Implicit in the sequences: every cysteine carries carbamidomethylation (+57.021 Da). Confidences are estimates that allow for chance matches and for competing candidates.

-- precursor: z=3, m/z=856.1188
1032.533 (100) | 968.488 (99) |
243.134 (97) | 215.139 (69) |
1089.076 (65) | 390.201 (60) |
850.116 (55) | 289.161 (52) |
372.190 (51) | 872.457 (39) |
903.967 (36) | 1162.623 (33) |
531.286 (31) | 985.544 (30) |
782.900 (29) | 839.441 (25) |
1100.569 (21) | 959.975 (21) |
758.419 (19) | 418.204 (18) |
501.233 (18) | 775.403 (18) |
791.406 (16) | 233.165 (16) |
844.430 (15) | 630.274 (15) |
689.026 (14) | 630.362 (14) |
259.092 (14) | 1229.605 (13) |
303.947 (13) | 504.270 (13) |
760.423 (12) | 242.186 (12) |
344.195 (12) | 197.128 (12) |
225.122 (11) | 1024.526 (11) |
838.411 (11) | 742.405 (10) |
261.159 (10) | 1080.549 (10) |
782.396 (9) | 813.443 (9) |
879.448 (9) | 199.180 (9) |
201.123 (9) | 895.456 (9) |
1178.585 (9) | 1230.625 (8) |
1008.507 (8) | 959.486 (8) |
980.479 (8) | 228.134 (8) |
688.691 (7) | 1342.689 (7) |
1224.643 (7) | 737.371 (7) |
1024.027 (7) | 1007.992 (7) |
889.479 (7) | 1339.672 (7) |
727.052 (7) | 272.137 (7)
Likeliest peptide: ELFLKEEISLLEDLNQVIENR with a sodium ion in place of a proton (+21.982 Da); the site is not settled
Match probability: 90%
Protein: Sarcalumenin (Srl, Q7TQ48)
What each peak is:
mz,ion
201.123,internal IS
215.139,a(2)
225.122,b(2)-H2O
228.134,internal LN
233.165,internal LF-CO
242.186,internal LK
243.134,b(2)
261.159,internal LF
272.137,y(2)-NH3
289.161,y(2)
372.190,b(3)-H2O
390.201,b(3)
418.204,y(3)
531.286,y(4)
630.362,y(5)
742.405,b(6)-H2O
758.419,y(6)
760.423,b(6)
775.403,y(19)^3
782.396,b(13)-H2O^2
782.900,b(13)-NH3^2
791.406,b(13)^2
839.441,b(14)-NH3^2
850.116,parent-H2O^3
872.457,y(7)
895.456,y(15)-NH3^2
903.967,y(15)^2
959.486,y(16)-H2O^2
968.488,y(16)^2
985.544,y(8)
1024.027,y(17)-NH3^2
1024.526,b(8)
1032.533,y(17)^2
1080.549,y(18)-NH3^2
1089.076,y(18)^2
1100.569,y(9)
1162.623,y(19)^2
1224.643,b(10)
1229.605,y(10)
1342.689,y(11)

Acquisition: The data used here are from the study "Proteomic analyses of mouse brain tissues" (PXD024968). The sample derives from Mus musculus. The digest was prepared with trypsin. Acquisition: HCD on Q Exactive HF.